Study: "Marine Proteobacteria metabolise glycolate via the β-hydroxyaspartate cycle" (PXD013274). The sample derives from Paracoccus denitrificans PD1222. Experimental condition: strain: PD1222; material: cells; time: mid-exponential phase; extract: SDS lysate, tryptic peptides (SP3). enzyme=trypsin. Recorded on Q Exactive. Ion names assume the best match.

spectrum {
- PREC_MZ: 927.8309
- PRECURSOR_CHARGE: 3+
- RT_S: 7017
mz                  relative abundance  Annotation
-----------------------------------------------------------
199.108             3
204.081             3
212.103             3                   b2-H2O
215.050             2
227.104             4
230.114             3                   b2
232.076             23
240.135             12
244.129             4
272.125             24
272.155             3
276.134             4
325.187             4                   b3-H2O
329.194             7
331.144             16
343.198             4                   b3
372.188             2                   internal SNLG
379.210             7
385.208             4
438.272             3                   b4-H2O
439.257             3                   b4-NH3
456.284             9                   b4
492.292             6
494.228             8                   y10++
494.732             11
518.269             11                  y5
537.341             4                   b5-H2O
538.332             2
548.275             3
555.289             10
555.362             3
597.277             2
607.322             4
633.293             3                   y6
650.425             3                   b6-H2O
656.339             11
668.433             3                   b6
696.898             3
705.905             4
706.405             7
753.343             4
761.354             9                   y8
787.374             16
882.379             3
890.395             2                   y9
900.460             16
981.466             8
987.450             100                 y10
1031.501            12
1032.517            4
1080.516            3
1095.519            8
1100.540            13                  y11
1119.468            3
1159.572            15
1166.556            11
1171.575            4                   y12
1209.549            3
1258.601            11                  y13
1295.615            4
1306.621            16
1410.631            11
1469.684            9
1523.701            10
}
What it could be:
1. QTLIVLTSNLGAQALSALPEGADSGQAR | 90%
Modifications: none
Bonds covered: 12 of 27
Protein: Chaperone protein ClpB (clpB, A1AY35)
Location: 709-736
Apparently also in the isolation window: DGVLYFQMIMTPEGPR/2 at m/z 927.45, with 272.125 [b3], 329.194 [y3], 385.208 [b4], 548.275 [b5], 555.289 [y5], 656.339 [y6], 787.374 [y7], 900.460 [y8], 1031.501 [y9], 1306.621 [y11], 1469.684 [y12]